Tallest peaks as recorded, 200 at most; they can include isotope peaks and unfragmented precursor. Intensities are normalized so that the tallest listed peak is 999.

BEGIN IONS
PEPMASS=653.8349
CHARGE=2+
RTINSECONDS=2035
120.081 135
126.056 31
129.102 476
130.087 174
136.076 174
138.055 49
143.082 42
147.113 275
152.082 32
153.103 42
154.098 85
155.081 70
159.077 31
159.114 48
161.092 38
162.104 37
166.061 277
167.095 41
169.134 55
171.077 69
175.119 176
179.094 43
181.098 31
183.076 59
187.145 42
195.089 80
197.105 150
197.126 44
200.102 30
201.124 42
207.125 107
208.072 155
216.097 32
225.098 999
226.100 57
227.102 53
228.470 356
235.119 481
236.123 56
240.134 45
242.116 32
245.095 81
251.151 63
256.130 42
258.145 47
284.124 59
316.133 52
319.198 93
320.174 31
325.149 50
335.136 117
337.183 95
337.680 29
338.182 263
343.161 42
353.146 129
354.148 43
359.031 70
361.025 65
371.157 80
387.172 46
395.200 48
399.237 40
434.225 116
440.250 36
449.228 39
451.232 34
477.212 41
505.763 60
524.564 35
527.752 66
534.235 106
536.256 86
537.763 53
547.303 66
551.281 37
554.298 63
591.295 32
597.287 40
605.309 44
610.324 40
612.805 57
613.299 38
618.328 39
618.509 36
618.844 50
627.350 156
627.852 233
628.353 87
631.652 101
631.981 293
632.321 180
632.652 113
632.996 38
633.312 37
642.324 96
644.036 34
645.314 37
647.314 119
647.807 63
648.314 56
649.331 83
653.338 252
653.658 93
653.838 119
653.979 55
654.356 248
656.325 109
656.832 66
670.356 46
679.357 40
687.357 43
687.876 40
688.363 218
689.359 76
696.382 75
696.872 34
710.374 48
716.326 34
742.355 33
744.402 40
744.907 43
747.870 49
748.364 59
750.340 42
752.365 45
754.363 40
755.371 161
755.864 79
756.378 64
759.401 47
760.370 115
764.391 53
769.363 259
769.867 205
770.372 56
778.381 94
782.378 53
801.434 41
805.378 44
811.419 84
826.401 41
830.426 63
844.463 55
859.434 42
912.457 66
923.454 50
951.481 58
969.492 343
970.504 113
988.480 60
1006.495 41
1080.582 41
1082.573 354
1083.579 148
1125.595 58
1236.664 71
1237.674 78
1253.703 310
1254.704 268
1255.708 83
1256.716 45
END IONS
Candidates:
1. SHLGTTYLDTAK, almost certain
Mods: none
Mass error: -0.9 ppm
Share of listed intensity explained: 30%
Bonds covered: 10 of 11
Taxon: Homo sapiens
Order not fixed by the main ion series: T10-A11
Annotated peaks: y1 147.11, y3 319.20, y4 434.23, y5 547.30, y6 710.37, y7 811.42, y8 912.46, y9 969.49, y10 1082.57, y11^2 610.32, b2 225.10, b3 338.18, b4 395.20, b7 760.37, b9 988.48, y1-H2O 129.10, y1-NH3 130.09, y2-NH3 201.12, y9-H2O 951.48, b3-H2O 320.17, b7-H2O 742.36, b10-H2O^2 536.26, a2 197.11, parent-NH3^2 645.31, parent^2 653.84, imm. Y 136.08, b2 iso1 226.10, y9 iso1 970.50, y10 iso1 1083.58

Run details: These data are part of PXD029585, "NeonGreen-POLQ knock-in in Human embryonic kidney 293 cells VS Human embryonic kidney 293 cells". Sample origin: Homo sapiens. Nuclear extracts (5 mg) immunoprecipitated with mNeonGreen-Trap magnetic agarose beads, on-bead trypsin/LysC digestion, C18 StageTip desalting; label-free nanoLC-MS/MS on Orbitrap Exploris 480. Sample details: strain: HEK-293T; material: nuclear extract; extract: mNeonGreen-Trap immunoprecipitation. The digest was prepared with trypsin. The fragmentation method was HCD, and the measurements were made on Orbitrap Exploris 480.